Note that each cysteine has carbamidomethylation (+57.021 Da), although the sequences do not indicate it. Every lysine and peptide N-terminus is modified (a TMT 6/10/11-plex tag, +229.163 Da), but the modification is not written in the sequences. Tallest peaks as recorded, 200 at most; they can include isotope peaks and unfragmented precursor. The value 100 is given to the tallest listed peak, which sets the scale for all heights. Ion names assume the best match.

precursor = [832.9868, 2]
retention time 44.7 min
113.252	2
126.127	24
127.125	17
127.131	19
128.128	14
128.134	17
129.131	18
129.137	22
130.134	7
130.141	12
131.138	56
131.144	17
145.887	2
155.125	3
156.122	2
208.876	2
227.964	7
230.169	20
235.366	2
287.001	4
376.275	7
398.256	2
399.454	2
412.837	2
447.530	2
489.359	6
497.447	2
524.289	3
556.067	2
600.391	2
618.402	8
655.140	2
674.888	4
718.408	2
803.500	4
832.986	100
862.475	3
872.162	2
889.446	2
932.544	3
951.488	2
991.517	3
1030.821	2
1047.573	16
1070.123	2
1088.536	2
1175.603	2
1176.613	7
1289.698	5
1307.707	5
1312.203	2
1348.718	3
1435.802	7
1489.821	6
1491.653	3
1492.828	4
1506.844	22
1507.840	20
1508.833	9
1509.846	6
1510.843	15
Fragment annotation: 376.28 -> y1; 489.36 -> y2; 618.40 -> y3; 862.48 -> y5; 991.52 -> y6; 674.89 -> y7^2; 803.50 -> b3; 932.54 -> b4; 1047.57 -> b5; 524.29 -> b5^2; 1176.61 -> b6; 1289.70 -> b7; 600.39 -> y3-18; 832.99 -> precursor^2; 230.17 -> cleaved tag; 126.13 -> reporter; 127.13 -> reporter; 127.13 -> reporter; 128.13 -> reporter; 128.13 -> reporter; 129.13 -> reporter; 129.14 -> reporter; 130.13 -> reporter; 130.14 -> reporter; 131.14 -> reporter; 131.14 -> reporter
Proposed sequence: SKEEDELK - 99%
Modifications: only the fixed ones
Precursor error: -0.6 ppm
Cleavages seen: 7 of 7
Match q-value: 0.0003
Neutral mass: 1663.959 Da

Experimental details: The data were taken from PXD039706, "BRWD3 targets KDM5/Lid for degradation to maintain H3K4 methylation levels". The specimen is from Drosophila melanogaster. Recorded for this sample: material: embryos; time: 18-24 h after egg laying; extract: anti-HA immunoprecipitation; mixed conditions: BRWD3-HA IP and Oregon-R control IP, 3 replicates each. Peptides were produced with trypsin as the protease. Spectra were recorded on Orbitrap Fusion using HCD fragmentation.